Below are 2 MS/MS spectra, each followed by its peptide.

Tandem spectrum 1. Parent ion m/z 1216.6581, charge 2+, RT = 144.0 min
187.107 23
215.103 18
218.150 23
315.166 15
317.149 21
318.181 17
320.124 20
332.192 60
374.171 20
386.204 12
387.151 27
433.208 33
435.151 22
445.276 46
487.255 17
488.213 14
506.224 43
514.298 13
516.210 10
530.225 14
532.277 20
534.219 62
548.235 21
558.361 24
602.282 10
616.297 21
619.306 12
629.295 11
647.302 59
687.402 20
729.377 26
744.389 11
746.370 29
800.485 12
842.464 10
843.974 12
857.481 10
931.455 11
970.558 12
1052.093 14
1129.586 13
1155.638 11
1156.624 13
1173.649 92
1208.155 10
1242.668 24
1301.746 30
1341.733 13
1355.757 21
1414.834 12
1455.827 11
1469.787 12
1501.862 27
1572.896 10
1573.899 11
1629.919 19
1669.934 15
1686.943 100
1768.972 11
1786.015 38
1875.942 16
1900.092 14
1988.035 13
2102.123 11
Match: DVDGFLVGGASLKPEFIEIINAK
How sure: near certain, 99%
Runners-up: -
Modified residues: none; Measured neutral mass: 2431.302 Da
Assigned peaks:
218.15,y2+ +AK
332.19,y3+ +N
445.28,y4+ +I
558.36,y5+ +I
687.40,y6+ +E
800.49,y7+ +I
1173.65,y10+ +PEF
1301.75,y11+ +K
1414.83,y12+ +L
1501.86,y13+ +S
1572.90,y14+ +A
1629.92,y15+ +G
1686.94,y16+ +G
843.97,y16++
1786.02,y17+ +V
1052.09,y20++ +GFL
215.10,b2+ +DV
387.15,b4+ +DG
534.22,b5+ +F
647.30,b6+ +L
746.37,b7+ +V
931.46,b10+ +GGA
1988.04,b19+
315.17,y3-NH3+
1155.64,y10-H2O+
1156.62,y10-NH3+
1768.97,y17-NH3+
516.21,b5-H2O+
629.30,b6-H2O+
187.11,a2+
506.22,a5+
619.31,a6+
318.18,internal GFL
320.12,internal DGF
374.17,internal PEF
433.21,internal DGFL
487.26,internal PEFI
616.30,internal PEFIE
729.38,internal PEFIEI
1573.90,y14+ 13C

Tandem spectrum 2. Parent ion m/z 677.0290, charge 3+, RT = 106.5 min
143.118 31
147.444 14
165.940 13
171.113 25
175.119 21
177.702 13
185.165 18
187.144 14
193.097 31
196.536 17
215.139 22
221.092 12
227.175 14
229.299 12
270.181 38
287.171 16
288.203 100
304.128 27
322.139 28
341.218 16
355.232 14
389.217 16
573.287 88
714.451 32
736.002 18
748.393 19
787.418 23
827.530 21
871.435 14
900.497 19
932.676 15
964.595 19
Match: GYTLVSGGTDNHLVLVDLR
How sure: very likely, 90%
Runners-up: -
Modified residues: none; Measured neutral mass: 2028.065 Da
Assigned peaks:
175.12,y1+ +R
288.20,y2+ +L
714.45,y6+
827.53,y7+ +L
964.60,y8+ +H
748.39,y14++
221.09,b2+ +GY
322.14,b3+ +T
871.44,b17++
304.13,b3-H2O+
193.10,a2+
187.14,internal TL-CO
215.14,internal TL

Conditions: organism=Sparus aurata. Enzymatic digestion was performed using trypsin. Instrument | Q Exactive.